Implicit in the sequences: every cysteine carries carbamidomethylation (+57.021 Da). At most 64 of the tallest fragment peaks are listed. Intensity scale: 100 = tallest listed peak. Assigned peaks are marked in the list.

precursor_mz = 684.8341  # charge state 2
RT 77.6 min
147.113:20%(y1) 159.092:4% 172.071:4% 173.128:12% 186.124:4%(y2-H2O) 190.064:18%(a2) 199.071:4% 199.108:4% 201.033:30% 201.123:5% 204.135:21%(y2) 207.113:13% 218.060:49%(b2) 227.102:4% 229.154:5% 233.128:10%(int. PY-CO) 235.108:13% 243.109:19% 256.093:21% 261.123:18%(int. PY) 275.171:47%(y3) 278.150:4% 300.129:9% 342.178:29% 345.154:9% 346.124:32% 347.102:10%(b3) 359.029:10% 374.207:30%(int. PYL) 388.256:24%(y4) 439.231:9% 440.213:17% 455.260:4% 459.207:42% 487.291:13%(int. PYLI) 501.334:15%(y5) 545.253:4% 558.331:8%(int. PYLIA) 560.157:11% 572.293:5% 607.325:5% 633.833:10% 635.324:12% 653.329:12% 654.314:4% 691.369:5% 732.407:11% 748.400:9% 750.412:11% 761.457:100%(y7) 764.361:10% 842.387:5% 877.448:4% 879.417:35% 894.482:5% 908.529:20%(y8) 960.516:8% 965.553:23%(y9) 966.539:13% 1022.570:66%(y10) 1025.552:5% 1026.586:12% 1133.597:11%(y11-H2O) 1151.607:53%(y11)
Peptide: GCEGGFPYLIAGK (99%)
Calculated mass: 1367.6544 Da
Error: -0.5 ppm
Share of listed intensity explained: 53%
Cleavages seen: 10 of 12
Protein: Dipeptidyl peptidase 1 (CTSC, P53634)
Residues: 297-309
Species: Homo sapiens
Order not shown by the fragments: G1-C2, P7-Y8

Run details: Sampled organism(s): Homo sapiens. Conditions of this sample: strain: NB4; material: cells; medium: RPMI-1640; method: label-free nanoLC-MS/MS, Q Exactive, Top10 HCD. These are HCD spectra.